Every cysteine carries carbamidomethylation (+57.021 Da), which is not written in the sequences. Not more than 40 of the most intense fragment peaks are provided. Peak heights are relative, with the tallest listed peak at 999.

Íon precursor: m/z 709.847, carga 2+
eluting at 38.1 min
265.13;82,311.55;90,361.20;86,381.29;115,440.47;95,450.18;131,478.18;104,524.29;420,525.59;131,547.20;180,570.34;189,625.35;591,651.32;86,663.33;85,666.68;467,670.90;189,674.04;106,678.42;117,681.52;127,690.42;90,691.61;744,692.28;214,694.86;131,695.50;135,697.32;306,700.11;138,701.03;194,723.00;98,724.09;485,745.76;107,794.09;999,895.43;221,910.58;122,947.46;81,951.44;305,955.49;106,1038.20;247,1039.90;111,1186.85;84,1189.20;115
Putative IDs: {"[-17.0265]-QPATSGGLVTYEGR": 0.99}
Monoisotopic mass: 1417.6838 Da | Explained intensity: 47% | Bonds covered: 7 of 13 | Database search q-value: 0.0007 | Order not fixed by the main ion series: Q1-A3, G6-L8, E12-R14
Fragment ions:
* 361.20 = y3
* 381.29 = b4
* 450.18 = b5-H2O
* 524.29 = y4
* 570.34 = y11++
* 625.35 = y5
* 678.42 = b8-NH3
* 695.50 = b8
* 701.03 = p-H2O++
* 724.09 = y6
* 794.09 = b9
* 895.43 = b10
* 951.44 = y9

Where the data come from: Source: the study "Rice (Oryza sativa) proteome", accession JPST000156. The biological source of the sample is Oryza sativa. Sample details: material: undifferentiated cultured cells; extract: tryptic digest; fraction: SCX flow-through. Protease for the digest: trypsin. These are CID spectra acquired on LTQ Orbitrap. The fragment scans are low resolution (about ±0.5 m/z).